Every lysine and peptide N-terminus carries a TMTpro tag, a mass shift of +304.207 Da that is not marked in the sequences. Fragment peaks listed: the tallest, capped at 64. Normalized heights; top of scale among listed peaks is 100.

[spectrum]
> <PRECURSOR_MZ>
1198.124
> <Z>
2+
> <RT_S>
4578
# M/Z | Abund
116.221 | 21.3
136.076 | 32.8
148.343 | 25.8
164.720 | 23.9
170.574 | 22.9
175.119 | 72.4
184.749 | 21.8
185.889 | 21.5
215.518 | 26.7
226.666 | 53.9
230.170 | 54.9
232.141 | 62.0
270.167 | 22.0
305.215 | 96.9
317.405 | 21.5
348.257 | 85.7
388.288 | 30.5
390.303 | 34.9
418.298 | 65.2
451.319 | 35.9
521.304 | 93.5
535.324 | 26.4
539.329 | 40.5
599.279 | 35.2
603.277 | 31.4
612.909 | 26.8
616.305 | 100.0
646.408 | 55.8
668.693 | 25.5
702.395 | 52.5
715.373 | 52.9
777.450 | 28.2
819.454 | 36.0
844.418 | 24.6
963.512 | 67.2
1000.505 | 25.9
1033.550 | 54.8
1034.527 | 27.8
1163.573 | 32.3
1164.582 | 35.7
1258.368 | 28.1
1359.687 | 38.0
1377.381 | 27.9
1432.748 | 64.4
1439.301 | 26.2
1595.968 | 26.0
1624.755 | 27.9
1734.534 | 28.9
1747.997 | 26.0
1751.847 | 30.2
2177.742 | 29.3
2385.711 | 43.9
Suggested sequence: LLDMADVAVYGVEVPGTEGR
Reliability: 0.99
Formula: C99[13C]7H172N24[15N]2O34S; Explained intensity: 42%; Backbone bonds with an ion: 11 of 19; Source protein: Long-chain fatty acid transport protein 4 (SLC27A4, Q6P1M0); Residues: 528-547; Measured neutral mass: 2394.233 Da; Order not shown by the fragments: L2-D3, A5-D6, V7-V9, G11-V12, P15-E18
Annotation:
616.305: y6
305.215: whole tag
175.119: y1
963.512: b6
418.298: b1
1432.748: y14
232.141: y2
646.408: b3
715.373: y7
1164.582: y11 13C
599.279: y6-17
390.303: a1
136.076: Y immonium
1163.573: y11
777.450: b4
1000.505: y10
844.418: y8

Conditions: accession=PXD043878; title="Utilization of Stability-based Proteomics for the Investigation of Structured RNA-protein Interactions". The sample was sourced from Homo sapiens. Experimental condition: strain: LNCaP; material: nuclear lysate. The peptides come from proteins digested with trypsin. Instrument = Orbitrap Exploris 480; fragmentation = HCD.